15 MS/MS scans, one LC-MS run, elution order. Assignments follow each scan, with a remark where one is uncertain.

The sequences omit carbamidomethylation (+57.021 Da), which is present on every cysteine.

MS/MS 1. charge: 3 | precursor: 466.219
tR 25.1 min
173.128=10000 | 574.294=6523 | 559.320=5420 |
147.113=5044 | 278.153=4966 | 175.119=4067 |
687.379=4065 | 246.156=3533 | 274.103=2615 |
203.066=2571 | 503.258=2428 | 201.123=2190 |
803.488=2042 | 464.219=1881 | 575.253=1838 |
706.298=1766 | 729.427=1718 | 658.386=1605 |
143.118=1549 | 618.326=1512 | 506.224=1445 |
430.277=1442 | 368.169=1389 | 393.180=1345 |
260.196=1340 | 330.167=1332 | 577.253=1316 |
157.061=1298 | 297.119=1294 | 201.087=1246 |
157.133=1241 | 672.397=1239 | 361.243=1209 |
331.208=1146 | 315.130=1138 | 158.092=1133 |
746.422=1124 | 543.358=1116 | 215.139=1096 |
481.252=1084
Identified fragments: 147.113 [y1 +K], 278.153 [y2 +M], 393.180 [y3 +D], 464.219 [y4 +A], 506.224 [b4], 706.298 [b6 +AE], 575.253 [y5-NH3], 315.130 [int(QAD)]
Top hit: KFN[+0.9840]DAEVQADMK
Estimated probability: 95%
Modifications: deamidation on N3
Chemical formula: C59H93N15O22S
Explained intensity: 21%
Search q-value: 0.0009
Protein: Heat shock 70 kDa protein (MMYC01_202034, A0A175WDC7)
Neutral mass: 1395.635 Da

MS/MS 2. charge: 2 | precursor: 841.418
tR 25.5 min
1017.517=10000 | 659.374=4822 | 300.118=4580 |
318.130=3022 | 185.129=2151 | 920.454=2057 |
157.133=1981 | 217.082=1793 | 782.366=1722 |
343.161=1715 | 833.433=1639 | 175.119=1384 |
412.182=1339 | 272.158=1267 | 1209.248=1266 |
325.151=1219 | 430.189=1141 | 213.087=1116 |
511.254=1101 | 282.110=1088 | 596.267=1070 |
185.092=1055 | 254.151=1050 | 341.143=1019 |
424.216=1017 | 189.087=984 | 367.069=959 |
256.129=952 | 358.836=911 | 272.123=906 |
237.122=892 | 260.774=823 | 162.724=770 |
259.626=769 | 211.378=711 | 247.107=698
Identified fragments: 659.374 [y7], 833.433 [y9 +SS], 920.454 [y10 +S], 1017.517 [y11 +P], 185.129 [b2 +AI], 272.158 [b3 +S], 254.151 [b3-H2O], 157.133 [a2], 185.092 [int(PS)], 189.087 [int(SE-CO)], 217.082 [int(SE)], 256.129 [int(PSA)], 272.123 [int(PSS)], 300.118 [int(SET-H2O)], 318.130 [int(SET)], 343.161 [int(SPSA)]
Top hit: AISETYPSSSPSASVAK
Estimated probability: 90%
Modifications: none
Chemical formula: C72H116N18O28
Explained intensity: 66%
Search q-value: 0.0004
Protein: PCI domain-containing protein (MMYC01_207551, A0A175VYW7)
Neutral mass: 1680.821 Da

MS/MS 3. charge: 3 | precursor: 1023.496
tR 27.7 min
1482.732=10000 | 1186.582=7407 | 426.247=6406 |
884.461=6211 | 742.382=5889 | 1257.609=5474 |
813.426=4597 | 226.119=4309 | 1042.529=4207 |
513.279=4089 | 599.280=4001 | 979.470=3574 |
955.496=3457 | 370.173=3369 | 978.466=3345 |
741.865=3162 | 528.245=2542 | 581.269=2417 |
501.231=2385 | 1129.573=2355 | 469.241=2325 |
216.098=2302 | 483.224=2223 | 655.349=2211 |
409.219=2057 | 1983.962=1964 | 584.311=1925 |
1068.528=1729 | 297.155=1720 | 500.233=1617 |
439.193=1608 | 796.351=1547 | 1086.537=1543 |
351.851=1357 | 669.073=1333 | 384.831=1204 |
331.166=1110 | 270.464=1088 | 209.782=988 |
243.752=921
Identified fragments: 426.247 [y4], 513.279 [y5 +S], 655.349 [y7 +AA], 742.382 [y8 +S], 813.426 [y9 +A], 884.461 [y10 +A], 955.496 [y11 +A], 1042.529 [y12 +S], 1129.573 [y13 +S], 1186.582 [y14 +G], 1257.609 [y15 +A], 1482.732 [y17 +PQ], 741.865 [y17++], 216.098 [b3 +SGA], 584.311 [b7], 409.219 [y4-NH3], 297.155 [b4-H2O], 469.241 [b6-H2O], 226.119 [int(PQ)], 501.231 [int(PSSGAT)], 528.245 [int(PQAGSS)]
Top hit: SGAVTAPSGSGAAAPSSGATPQAGSSAAASAASPGPR as its M+1 isotope
Estimated probability: 90%
Modifications: none
Chemical formula: C124H203N41O50
Explained intensity: 70%
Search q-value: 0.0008
Protein: DNA damage-inducible protein 1 (MMYC01_205554, A0A175W132)
Neutral mass: 3067.466 Da (M+1 peak)

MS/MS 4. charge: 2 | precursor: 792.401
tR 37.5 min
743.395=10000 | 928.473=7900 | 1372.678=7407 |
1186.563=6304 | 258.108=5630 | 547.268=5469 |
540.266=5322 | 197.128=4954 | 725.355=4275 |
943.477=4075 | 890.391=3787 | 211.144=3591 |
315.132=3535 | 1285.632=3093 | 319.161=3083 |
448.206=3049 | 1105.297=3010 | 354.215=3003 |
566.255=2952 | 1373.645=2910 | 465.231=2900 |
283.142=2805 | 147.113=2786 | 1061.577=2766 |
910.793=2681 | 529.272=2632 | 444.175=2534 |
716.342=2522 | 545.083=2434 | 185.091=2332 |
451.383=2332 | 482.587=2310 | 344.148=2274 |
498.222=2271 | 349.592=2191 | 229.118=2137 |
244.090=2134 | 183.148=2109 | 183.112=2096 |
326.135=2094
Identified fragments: 147.113 [y1 +K], 319.161 [y3 +DG], 448.206 [y4 +E], 547.268 [y5 +V], 743.395 [y7 +PV], 928.473 [y10 +GGA], 258.108 [b3 +GAE], 283.142 [int(GGAP)], 326.135 [int(EVD-H2O)], 344.148 [int(EVD)], 540.266 [int(PVVED)]
Top hit: GAEVDAIGGAPVVEDGK
Estimated probability: 90%
Modifications: none
Chemical formula: C67H110N18O26
Explained intensity: 36%
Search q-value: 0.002
Protein: Meiotically up-regulated gene 70 protein (MMYC01_205395, A0A175W073)
Neutral mass: 1582.787 Da

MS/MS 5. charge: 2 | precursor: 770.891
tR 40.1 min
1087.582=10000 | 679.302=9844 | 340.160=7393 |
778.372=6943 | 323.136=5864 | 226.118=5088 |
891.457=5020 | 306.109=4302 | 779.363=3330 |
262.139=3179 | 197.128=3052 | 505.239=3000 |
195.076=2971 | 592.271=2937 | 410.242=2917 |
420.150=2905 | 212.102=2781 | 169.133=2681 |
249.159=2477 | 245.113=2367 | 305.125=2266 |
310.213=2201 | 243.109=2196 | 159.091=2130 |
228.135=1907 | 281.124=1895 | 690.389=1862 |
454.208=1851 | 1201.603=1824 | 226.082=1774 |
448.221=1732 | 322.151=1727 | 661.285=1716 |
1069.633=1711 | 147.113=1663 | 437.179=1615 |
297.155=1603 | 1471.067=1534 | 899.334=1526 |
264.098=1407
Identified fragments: 147.113 [y1 +K], 262.139 [y2 +D], 448.221 [y3 +W], 505.239 [y4 +G], 592.271 [y5 +S], 679.302 [y6 +S], 778.372 [y7 +V], 891.457 [y8 +I], 1087.582 [y10 +PV], 212.102 [b2 +NP], 340.160 [b3 +Q], 454.208 [b4 +N], 245.113 [y2-NH3], 661.285 [y6-H2O], 195.076 [b2-NH3], 322.151 [b3-H2O], 323.136 [b3-NH3], 437.179 [b4-NH3], 169.133 [int(PV-CO)], 197.128 [int(PV)], 226.118 [int(PQ)], 243.109 [int(QN)], 310.213 [int(PVI)], 159.091 [immonium W]
Top hit: NPQNPVIVSSGWDK
Estimated probability: 99%
Modifications: none
Chemical formula: C68H105N19O22
Explained intensity: 72%
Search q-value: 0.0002
Protein: Guanine nucleotide-binding protein subunit beta-like protein (MMYC01_202663, A0A175WCS6)
Neutral mass: 1539.767 Da

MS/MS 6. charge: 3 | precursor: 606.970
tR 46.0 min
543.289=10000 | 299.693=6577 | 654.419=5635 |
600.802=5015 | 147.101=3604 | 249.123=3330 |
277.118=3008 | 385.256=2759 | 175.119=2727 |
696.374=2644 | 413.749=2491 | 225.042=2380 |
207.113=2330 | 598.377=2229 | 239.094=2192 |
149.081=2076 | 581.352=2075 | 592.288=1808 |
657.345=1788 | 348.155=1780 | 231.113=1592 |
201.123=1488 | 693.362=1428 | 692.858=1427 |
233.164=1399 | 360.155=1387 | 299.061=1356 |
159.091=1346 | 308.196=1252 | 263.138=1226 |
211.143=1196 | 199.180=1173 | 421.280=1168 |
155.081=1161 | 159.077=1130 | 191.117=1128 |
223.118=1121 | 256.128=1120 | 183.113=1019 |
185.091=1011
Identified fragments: 175.119 [y1 +R], 385.256 [y3 +PL], 598.377 [y5 +GR], 299.693 [y5++], 413.749 [y7++ +LD], 543.289 [y10++ +GSD], 600.802 [y11++ +N[+0.9840]], 657.345 [y12++ +L], 692.858 [y13++ +A], 159.077 [b2 +SA], 581.352 [y5-NH3], 696.374 [y6-NH3], 592.288 [y11-NH3++], 211.143 [int(PL)], 249.123 [int(FE-CO)], 277.118 [int(FE)], 348.155 [int(AFE)], 693.362 [y13++ isotope]
Top hit: SAFEALN[+0.9840]GSDLDGRPLR
Estimated probability: 99%
Modifications: deamidation on N7
Chemical formula: C77H123N23O28
Explained intensity: 58%
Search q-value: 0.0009
Protein: Nuclear localization sequence-binding protein (MMYC01_202858, A0A175WAX0)
Neutral mass: 1817.888 Da

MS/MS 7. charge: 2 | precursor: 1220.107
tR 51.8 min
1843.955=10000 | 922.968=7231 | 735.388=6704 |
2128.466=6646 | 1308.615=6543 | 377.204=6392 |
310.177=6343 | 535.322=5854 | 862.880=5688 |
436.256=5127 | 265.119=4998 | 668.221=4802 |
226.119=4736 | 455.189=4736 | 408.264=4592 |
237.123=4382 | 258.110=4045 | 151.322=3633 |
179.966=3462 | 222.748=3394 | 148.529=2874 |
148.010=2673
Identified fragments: 377.204 [y3 +TEK], 735.388 [y7], 1308.615 [y13], 265.119 [b2 +TY], 237.123 [a2], 226.119 [int(PAG)], 436.256 [int(PPAGL)], 535.322 [int(PPAGLV)]
Top hit: TYTAGTPPAGLVEGGAQMSGTITEK as its M+2 isotope
Estimated probability: 60%
Neutral mass: 2438.199 Da (M+2 peak)

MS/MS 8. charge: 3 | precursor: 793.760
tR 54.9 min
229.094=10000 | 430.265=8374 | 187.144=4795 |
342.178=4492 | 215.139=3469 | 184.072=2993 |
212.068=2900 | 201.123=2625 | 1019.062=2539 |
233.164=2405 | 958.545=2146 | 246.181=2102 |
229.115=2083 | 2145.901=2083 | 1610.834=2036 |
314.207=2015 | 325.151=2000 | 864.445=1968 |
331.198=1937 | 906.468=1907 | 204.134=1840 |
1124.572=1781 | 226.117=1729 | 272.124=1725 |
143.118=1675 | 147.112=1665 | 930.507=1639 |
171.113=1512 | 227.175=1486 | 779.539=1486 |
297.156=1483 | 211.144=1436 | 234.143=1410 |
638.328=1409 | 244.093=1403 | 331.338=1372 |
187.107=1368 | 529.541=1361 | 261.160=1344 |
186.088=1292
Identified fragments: 147.112 [y1 +K], 246.181 [y2 +V], 430.265 [y4 +PS], 1610.834 [y14], 1019.062 [y18++], 229.094 [b2 +NN], 342.178 [b3 +I], 212.068 [b2-NH3], 325.151 [b3-NH3], 314.207 [int(LLS)]
Top hit: NNILLSIGSYKDKEEMLPSVK as its M+1 isotope
Estimated probability: 90%
Modifications: none
Chemical formula: C105H176N26O34S
Explained intensity: 40%
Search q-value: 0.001
Neutral mass: 2378.258 Da (M+1 peak)

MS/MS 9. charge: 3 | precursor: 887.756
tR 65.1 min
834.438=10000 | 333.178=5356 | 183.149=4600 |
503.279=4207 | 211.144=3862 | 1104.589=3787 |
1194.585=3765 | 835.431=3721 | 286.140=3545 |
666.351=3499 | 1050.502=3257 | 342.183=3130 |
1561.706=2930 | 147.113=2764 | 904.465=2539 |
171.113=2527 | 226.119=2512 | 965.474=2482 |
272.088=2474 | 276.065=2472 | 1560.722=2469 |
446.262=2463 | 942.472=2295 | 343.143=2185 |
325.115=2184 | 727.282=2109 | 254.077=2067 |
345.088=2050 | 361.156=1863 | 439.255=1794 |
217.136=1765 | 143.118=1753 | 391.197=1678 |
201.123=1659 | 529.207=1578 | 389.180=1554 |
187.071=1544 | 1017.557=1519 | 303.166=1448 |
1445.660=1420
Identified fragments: 147.113 [y1 +K], 333.178 [y3 +GE], 446.262 [y4 +I], 503.279 [y5 +G], 666.351 [y6 +Y], 834.438 [y8 +PA], 965.474 [y9 +M], 1194.585 [y11 +TQ], 1560.722 [y15], 942.472 [y18++ +PLL], 171.113 [b2 +VA], 286.140 [b3 +D], 143.118 [a2], 183.149 [int(PL-CO)], 187.071 [int(AD)], 201.123 [int(SI)], 211.144 [int(PL)], 276.065 [int(DC)], 342.183 [int(IMP)], 343.143 [int(CSI-H2O)], 361.156 [int(CSI)], 389.180 [int(PAYG)], 391.197 [int(YGIG)], 439.255 [int(PLLN[+0.9840])]
Top hit: VADCSIMPLLN[+0.9840]GGHTQMPAYGIGEK as its M+1 isotope
Estimated probability: 90%
Modifications: deamidation on N11
Chemical formula: C114H182N30O37S3
Explained intensity: 66%
Protein: Pyranose dehydrogenase 3 (MMYC01_200074, A0A150ASY8)
Neutral mass: 2660.246 Da (M+1 peak)

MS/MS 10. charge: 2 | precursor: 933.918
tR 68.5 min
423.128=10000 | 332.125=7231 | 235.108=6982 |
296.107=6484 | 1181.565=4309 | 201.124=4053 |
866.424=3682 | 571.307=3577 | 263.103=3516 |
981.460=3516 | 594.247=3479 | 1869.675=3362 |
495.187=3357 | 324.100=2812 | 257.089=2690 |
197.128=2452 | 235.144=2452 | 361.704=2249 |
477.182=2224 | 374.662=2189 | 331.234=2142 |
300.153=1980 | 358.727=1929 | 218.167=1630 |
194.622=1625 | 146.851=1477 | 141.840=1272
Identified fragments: 331.234 [y3 +LAK], 866.424 [y7], 981.460 [y8 +D], 1181.565 [y10 +SL], 263.103 [b2 +DF], 423.128 [b3 +C], 201.124 [y2-NH3], 571.307 [y5-NH3], 235.108 [a2], 296.107 [int(CY-CO)], 324.100 [int(CY)]
Top hit: DFCYVSLDYDQELAK as its M+1 isotope
Estimated probability: 90%
Modifications: only the fixed ones
Chemical formula: C83H120N18O29S
Explained intensity: 55%
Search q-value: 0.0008
Protein: Actin-like protein arp5 (MMYC01_204811, A0A175W782)
Neutral mass: 1865.821 Da (M+1 peak)

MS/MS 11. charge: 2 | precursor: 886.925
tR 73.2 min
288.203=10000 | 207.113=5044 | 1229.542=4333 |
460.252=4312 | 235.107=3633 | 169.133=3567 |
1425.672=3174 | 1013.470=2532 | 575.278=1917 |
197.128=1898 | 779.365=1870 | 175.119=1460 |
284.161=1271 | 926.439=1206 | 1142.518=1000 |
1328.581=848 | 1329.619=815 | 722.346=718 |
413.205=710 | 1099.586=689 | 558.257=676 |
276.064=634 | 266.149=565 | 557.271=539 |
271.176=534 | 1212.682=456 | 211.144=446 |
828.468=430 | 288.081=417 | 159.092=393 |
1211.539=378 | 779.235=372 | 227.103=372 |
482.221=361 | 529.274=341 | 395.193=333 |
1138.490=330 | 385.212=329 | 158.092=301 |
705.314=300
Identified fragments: 175.119 [y1 +R], 288.203 [y2 +L], 460.252 [y4 +GD], 575.278 [y5 +N[+0.9840]], 722.346 [y6 +F], 779.365 [y7 +G], 926.439 [y8 +F], 1013.470 [y9 +S], 1142.518 [y10 +E], 1229.542 [y11 +S], 1425.672 [y13 +PV], 235.107 [b2 +AY], 158.092 [y1-NH3], 271.176 [y2-NH3], 557.271 [y5-H2O], 558.257 [y5-NH3], 705.314 [y6-NH3], 1211.539 [y11-H2O], 207.113 [a2], 169.133 [int(PV-CO)], 197.128 [int(PV)], 211.144 [int(LP)], 266.149 [int(PVS-H2O)], 284.161 [int(PVS)], 288.081 [int(N[+0.9840]GD)], 413.205 [int(PVSE)]
Top hit: AYLPVSESFGFN[+0.9840]GDLR
Estimated probability: 99%
Modifications: deamidation on N12
Chemical formula: C81H117N19O26
Explained intensity: 89%
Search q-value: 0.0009
Protein: Elongation factor 2 (MMYC01_204380, A0A175W8E2)
Neutral mass: 1771.835 Da

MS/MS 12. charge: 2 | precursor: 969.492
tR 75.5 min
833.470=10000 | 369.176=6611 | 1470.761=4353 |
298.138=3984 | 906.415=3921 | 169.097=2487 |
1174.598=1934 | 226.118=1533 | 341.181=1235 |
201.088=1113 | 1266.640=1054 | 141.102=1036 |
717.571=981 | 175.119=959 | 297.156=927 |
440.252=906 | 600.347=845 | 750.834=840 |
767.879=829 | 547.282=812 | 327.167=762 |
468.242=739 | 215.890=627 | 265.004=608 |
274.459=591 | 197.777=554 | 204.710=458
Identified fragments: 175.119 [y1 +R], 833.470 [y7], 1174.598 [y10 +PED], 169.097 [b2 +PA], 298.138 [b3 +E], 369.176 [b4 +A], 468.242 [b5 +V], 547.282 [b6-H2O], 141.102 [a2], 341.181 [a4], 440.252 [a5], 201.088 [int(AE)], 226.118 [int(PQ)], 297.156 [int(PQA)]
Top hit: PAEAVPQAPEDPLFGLMR
Estimated probability: 90%
Modifications: none
Chemical formula: C87H136N22O26S
Explained intensity: 68%
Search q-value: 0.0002
Protein: Aspartate aminotransferase (MMYC01_200901, A0A175WED4)
Neutral mass: 1936.969 Da

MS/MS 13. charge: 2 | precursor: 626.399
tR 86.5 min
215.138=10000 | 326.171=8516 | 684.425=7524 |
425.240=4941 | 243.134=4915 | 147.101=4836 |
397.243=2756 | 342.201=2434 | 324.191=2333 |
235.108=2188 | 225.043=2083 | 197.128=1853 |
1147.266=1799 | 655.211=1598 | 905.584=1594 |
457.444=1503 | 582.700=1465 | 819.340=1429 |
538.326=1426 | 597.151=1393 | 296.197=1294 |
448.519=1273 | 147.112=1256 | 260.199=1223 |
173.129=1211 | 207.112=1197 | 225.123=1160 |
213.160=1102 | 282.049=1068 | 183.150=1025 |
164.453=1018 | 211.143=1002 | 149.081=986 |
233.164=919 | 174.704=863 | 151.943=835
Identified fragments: 147.112 [y1 +K], 260.199 [y2 +L], 684.425 [y6], 243.134 [b2 +EI], 342.201 [b3 +V], 225.123 [b2-H2O], 324.191 [b3-H2O], 215.138 [a2], 326.171 [int(PLD)], 425.240 [int(PLDV)], 538.326 [int(PLDVL)]
Top hit: EIVLLPLDVLK
Estimated probability: 99%
Modifications: none
Chemical formula: C60H106N12O16
Explained intensity: 54%
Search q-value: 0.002
Protein: Mitochondrial GTP/GDP carrier protein 1 (MMYC01_202009, A0A175WFE4)
Neutral mass: 1250.783 Da

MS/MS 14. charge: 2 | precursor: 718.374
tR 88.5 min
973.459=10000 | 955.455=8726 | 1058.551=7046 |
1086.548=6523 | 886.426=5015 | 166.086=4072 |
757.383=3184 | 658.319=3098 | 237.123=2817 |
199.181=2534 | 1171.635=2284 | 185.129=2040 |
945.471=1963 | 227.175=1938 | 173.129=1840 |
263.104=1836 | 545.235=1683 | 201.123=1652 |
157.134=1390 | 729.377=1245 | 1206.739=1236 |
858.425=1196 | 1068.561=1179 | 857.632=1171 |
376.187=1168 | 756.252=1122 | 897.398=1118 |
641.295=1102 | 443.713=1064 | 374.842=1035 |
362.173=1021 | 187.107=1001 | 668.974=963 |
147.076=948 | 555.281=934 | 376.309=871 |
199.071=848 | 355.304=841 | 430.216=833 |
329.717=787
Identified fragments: 166.086 [y1 +F], 237.123 [y2 +A], 545.235 [b5], 658.319 [b6 +L], 757.383 [b7 +V], 886.426 [b8 +E], 443.713 [b8++], 973.459 [b9 +S], 1086.548 [b10 +I], 641.295 [b6-NH3], 955.455 [b9-H2O], 1058.551 [a10], 157.134 [int(LA-CO)], 173.129 [int(SI-CO)], 185.129 [int(LA)], 199.181 [int(IL-CO)], 201.123 [int(SI)], 227.175 [int(IL)]
Top hit: SADRDLVESILAF
Estimated probability: 99%
Modifications: none
Chemical formula: C63H102N16O22
Explained intensity: 72%
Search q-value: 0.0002
Protein: Protein MKT1 (MMYC01_203177, A0A175W2R9)
Neutral mass: 1434.733 Da

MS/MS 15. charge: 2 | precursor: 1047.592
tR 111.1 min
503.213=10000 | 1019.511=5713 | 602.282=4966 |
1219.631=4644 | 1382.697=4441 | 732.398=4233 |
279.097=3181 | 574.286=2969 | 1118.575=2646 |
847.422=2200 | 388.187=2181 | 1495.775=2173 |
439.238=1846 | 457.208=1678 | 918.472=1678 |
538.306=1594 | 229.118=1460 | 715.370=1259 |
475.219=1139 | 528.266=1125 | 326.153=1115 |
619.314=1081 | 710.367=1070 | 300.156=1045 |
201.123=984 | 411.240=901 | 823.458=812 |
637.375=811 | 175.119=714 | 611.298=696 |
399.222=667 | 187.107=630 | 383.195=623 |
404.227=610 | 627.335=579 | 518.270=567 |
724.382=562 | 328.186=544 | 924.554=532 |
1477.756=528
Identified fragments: 924.554 [y9], 229.118 [b2 +EV], 328.186 [b3 +V], 528.266 [b5 +EA], 627.335 [b6 +V], 1495.775 [b14], 710.367 [b7-H2O], 823.458 [b8-H2O], 1477.756 [b14-H2O], 201.123 [a2]
Top hit: EVVEAVTIIDTPPMIVVGLV
Estimated probability: 90%
Modifications: none
Chemical formula: C96H164N20O29S
Explained intensity: 13%
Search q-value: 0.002
Protein: Large ribosomal subunit protein uL3 (MMYC01_200726, A0A175WGT8)
Neutral mass: 2093.169 Da

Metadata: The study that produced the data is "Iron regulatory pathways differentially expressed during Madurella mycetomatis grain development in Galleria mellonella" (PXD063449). organism=Madurella mycetomatis. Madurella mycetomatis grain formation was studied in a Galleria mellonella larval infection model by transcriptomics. Recorded for this sample: strain: MM55; material: mycelia; treatment: iron limitation; time: 7 days; medium: iron-deplete yeast nitrogen base with glucose and glutamine, pH 6.5; extract: SDS lysate, FASP tryptic digest. The sample was digested using trypsin. The measurements used Q Exactive as the mass spectrometer and HCD for fragmentation.